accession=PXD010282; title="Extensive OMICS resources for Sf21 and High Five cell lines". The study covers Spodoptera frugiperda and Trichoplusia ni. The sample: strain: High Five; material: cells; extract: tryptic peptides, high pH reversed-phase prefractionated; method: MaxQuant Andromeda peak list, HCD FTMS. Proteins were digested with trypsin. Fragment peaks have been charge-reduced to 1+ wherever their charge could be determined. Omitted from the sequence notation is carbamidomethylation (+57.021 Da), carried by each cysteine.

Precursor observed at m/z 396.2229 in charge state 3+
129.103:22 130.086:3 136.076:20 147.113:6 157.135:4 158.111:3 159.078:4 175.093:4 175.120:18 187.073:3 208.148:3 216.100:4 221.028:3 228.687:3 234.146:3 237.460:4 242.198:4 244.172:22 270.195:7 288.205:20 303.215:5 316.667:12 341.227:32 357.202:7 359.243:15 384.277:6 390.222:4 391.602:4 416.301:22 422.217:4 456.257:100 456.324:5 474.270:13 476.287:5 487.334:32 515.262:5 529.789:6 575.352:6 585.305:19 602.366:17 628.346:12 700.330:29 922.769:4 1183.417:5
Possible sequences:
#1 RLADEDALRK (0.99)
Mods: none
Molecular formula: C49H87N17O17
Calculated monoisotopic mass: 1185.6466 Da
Precursor mass error: +0.2 ppm
Intensity explained: 64%
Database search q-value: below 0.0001
Neutral mass: 1185.647 Da
Stretches of unproven order: R1-L2
Ion assignments:
129.103 22 y1-H2O
130.086 3 y1-NH3
136.076 20 n/a
147.113 6 y1
157.135 4 n/a
158.111 3 n/a
159.078 4 internal-AD-CO
175.093 4 n/a
175.120 18 n/a
187.073 3 internal-AD
208.148 3 n/a
216.100 4 n/a
221.028 3 n/a
228.687 3 n/a
234.146 3 n/a
237.460 4 n/a
242.198 4 a2
244.172 22 y4^2
270.195 7 b2
288.205 20 n/a
303.215 5 y2
316.667 12 n/a
341.227 32 b3
357.202 7 y6-H2O^2
359.243 15 n/a
384.277 6 n/a
390.222 4 prec-H2O^3
391.602 4 n/a
416.301 22 y3
422.217 4 n/a
456.257 100 b4
456.324 5 n/a
474.270 13 n/a
476.287 5 n/a
487.334 32 y4
515.262 5 n/a
529.789 6 n/a
575.352 6 n/a
585.305 19 b5
602.366 17 y5
628.346 12 n/a
700.330 29 b6
922.769 4 n/a
1183.417 5 n/a